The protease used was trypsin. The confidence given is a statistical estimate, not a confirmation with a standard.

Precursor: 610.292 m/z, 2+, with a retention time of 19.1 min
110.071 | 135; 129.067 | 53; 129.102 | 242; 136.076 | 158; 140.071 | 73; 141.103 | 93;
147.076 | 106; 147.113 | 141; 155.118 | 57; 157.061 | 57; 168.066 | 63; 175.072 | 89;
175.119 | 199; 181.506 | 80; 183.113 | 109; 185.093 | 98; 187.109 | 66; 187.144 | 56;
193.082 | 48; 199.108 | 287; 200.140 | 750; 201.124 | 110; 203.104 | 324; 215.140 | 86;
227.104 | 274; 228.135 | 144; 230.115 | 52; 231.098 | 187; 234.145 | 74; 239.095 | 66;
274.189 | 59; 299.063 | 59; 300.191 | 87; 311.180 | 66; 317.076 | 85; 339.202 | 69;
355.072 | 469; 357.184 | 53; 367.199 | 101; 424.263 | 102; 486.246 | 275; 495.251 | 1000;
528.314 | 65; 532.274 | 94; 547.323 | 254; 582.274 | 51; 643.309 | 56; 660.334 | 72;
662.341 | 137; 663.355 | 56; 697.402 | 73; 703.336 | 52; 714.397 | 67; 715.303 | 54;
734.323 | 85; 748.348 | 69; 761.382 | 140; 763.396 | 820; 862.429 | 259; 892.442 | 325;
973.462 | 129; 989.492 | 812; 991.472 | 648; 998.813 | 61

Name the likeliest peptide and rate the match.
TEPETDTSAIR
Certainty: 99%

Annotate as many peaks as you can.
175.119	y1
203.104	a2
231.098	b2
486.246	y9-H2O 2+
495.251	y9 2+
547.323	y5
763.396	y7
892.442	y8
989.492	y9
Probable co-eluting peptide: NIETTQEEVR, 2+, precursor 609.80. Ions: b2 228.135, y2 274.189, y4 532.274, y5 660.334, y6 761.382, y7 862.429, y8 991.472